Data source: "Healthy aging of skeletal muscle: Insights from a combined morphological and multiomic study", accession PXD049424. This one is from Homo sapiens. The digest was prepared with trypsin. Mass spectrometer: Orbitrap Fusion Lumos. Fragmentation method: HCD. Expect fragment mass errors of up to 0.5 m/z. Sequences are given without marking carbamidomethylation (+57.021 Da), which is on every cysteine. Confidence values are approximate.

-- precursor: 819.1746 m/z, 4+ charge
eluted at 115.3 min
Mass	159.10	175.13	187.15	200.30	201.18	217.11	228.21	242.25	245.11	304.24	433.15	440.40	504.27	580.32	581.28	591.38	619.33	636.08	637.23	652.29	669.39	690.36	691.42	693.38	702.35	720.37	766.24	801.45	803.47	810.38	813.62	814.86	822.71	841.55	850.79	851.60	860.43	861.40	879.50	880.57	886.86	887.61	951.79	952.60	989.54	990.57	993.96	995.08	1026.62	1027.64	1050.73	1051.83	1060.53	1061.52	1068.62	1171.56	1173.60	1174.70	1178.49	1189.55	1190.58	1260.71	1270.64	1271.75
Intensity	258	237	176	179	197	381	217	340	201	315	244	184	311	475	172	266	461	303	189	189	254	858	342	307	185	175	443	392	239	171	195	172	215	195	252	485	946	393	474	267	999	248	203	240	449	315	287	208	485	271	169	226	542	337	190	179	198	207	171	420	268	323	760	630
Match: LLNHIMAVTTHALDLGAMTPFFWLFEER
Certainty: firm
PTMs: none; Molecular formula: C153H229N37O39S2; Theoretical neutral mass: 3272.6515 Da; Mass error: +5.4 ppm; Explained intensity: 39%; Bonds covered: 13 of 27; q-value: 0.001; Organism: Homo sapiens; Neutral mass: 3272.669 Da; Order not fixed by the main ion series: L1-I5, M6-D14, G16-A17, M18-T19
Annotated peaks: 886.86 (b17(2+)), 1270.64 (y9), 1271.75 (y9 M+1), 1026.62 (y7), 580.32 (y4), 879.50 (y6), 766.24 (b14(2+)), 217.11 (y3(2+)), 304.24 (y2), 693.38 (y5), 636.08 (y9(2+)), 1027.64 (y7 M+1), 880.57 (y6 M+1), 591.38 (b5), 159.10 (imm(W)), 433.15 (y3), 175.13 (y1), 822.71 (b15(2+)), 1173.60 (y8), 813.62 (b15-H2O(2+)), 440.40 (y6(2+)), 581.28 (y4 M+1)